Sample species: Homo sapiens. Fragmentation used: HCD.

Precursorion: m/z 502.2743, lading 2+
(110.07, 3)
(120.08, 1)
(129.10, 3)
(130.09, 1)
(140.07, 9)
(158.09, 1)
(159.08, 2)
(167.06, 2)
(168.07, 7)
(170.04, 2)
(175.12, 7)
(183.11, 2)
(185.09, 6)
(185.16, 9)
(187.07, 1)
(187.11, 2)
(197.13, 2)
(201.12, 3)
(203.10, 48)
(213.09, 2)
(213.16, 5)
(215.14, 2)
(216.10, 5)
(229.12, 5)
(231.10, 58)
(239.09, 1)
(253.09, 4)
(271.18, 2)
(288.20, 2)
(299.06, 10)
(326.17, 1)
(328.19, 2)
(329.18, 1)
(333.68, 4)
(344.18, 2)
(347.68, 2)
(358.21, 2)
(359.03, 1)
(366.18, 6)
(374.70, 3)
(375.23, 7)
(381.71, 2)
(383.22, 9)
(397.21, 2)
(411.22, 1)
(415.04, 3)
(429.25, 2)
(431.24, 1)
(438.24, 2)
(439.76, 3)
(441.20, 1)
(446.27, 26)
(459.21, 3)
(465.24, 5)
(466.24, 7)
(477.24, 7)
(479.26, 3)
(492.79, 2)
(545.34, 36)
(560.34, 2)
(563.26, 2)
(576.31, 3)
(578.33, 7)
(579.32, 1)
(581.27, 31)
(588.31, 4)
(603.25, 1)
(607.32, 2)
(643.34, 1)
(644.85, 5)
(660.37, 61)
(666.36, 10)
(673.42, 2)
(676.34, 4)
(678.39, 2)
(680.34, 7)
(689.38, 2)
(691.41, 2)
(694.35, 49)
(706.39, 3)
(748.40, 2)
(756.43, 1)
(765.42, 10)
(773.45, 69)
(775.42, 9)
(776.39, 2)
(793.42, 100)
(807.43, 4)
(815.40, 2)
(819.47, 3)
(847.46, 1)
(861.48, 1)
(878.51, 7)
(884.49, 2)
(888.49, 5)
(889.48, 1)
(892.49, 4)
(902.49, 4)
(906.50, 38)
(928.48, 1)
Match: TEIDVASLR - 99%
Bond coverage: 8 of 8; Protein's organism: Homo sapiens; Precursor neutral mass: 1002.534 Da; Stretches of unproven order: none
Ion assignments: 175.12 y1, 288.20 y2, 375.23 y3, 446.27 y4, 545.34 y5, 660.37 y6, 773.45 y7, 902.49 y8, 231.10 b2, 344.18 b3, 459.21 b4, 158.09 y1-NH3, 271.18 y2-NH3, 358.21 y3-NH3, 429.25 y4-NH3, 643.34 y6-NH3, 756.43 y7-NH3, 884.49 y8-H2O, 213.09 b2-H2O, 326.17 b3-H2O, 441.20 b4-H2O, 203.10 a2, 159.08 AS internal, 183.11 SL-H2O internal, 201.12 SL internal, 229.12 ID internal, 328.19 IDV internal